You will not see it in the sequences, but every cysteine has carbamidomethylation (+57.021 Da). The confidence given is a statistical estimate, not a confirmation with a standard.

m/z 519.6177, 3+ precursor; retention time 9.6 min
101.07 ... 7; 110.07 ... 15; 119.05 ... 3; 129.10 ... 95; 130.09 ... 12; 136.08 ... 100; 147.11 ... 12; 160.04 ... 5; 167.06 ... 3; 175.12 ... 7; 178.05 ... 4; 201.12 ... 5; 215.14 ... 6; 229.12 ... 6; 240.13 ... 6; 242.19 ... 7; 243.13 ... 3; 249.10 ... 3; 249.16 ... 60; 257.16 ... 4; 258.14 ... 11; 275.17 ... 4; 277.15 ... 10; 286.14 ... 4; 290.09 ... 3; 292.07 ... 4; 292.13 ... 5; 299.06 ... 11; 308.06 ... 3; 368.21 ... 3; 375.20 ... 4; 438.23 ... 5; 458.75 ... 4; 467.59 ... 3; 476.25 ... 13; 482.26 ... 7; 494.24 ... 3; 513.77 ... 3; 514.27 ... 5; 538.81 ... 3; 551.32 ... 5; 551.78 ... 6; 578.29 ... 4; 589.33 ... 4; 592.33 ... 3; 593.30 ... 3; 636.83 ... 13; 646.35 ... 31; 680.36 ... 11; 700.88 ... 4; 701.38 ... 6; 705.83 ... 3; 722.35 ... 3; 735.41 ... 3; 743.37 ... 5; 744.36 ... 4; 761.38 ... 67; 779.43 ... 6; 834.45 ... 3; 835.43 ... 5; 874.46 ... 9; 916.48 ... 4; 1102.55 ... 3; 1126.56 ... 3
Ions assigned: y1 +K at 147.11, y2 +Q at 275.17, y3 +Y at 438.23, y4 +L at 551.32, y5 +E at 680.36, y6 +V at 779.43, y7 +H at 916.48, y7²⁺ at 458.75, y10²⁺ +VEQ at 636.83, y11²⁺ +K at 700.88, y11³⁺ at 467.59, y1-NH3 at 130.09, y2-H2O at 257.16, y2-NH3 at 258.14, y8-H2O²⁺ at 513.77, y8-NH3²⁺ at 514.27, y9-H2O²⁺ at 578.29, a1 at 129.10, internal-VE-CO at 201.12, internal-EL-CO at 215.14, internal-VE at 229.12, internal-EL at 243.13, internal-LY-CO at 249.16, internal-LY at 277.15, internal-YQ at 292.13, internal-VEQH at 494.24, Imm-Q at 101.07, Imm-H at 110.07, Imm-Y at 136.08, y11²⁺ iso1 at 701.38
Suggested sequence: [+43.0058]-LKVEQHVELYQK (confidence 0.99)
PTMs: carbamylation on the N-terminus
Precursor error: -2.9 ppm
Matched intensity: 64%
From protein: Transforming growth factor beta-1 proprotein (TGFB1, P01137)
Measured neutral mass: 1555.831 Da
Order not shown by the fragments: V3-Q5

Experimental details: The material is from Homo sapiens. Sample details: material: recombinant latency-associated peptide of TGF-beta1; treatment: PAD2 citrullination. Proteins were proteolysed with trypsin. The fragments were produced by HCD.